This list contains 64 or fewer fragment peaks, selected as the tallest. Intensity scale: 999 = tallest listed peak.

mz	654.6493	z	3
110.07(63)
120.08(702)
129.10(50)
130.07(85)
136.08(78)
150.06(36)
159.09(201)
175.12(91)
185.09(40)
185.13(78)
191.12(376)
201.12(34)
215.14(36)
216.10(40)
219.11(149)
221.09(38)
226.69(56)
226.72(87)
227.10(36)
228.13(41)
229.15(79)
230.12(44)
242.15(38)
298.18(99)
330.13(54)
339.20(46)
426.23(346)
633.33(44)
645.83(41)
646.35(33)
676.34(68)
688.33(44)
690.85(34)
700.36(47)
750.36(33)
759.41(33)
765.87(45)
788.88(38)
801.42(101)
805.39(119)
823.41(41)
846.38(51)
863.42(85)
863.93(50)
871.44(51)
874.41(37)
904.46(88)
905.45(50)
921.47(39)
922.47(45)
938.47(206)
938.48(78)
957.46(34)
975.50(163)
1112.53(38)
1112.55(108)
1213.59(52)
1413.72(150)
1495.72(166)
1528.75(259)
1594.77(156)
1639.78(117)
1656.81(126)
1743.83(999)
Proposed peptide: AFSQDSLTHAVESWLDR
How sure: almost certain
Could also be: none
Formula: C86H128N24O29 | Calculated mass: 1960.9279 Da | Mass error: -0.9 ppm | Explained intensity: 58% | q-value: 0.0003 | Protein match: Transmembrane protein 177 (TMEM177, Q53S58) | Taxon: Homo sapiens
Peak assignments: 175.12 (y1); 676.34 (y5); 805.39 (y6); 904.46 (y7); 975.50 (y8); 1112.55 (y9); 1213.59 (y10); 1413.72 (y12); 1528.75 (y13); 1656.81 (y14); 1743.83 (y15); 219.11 (b2); 1639.78 (y14-NH3); 863.42 (y15-H2O++); 191.12 (a2); 201.12 (internal SL); 215.14 (internal LT); 216.10 (internal SQ); 110.07 (Imm-H); 120.08 (Imm-F); 159.09 (Imm-W)

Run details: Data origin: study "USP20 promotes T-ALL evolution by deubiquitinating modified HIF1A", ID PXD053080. The sample originates from Homo sapiens. Experimental condition: material: cell lysate immunoprecipitate; genotype: USP20-Flag overexpression; treatment: anti-Flag (USP20-Flag) pull-down. Digestion protease: trypsin. Source instrument: Orbitrap Exploris 480. Fragment peaks have been charge-reduced to 1+ wherever their charge could be determined.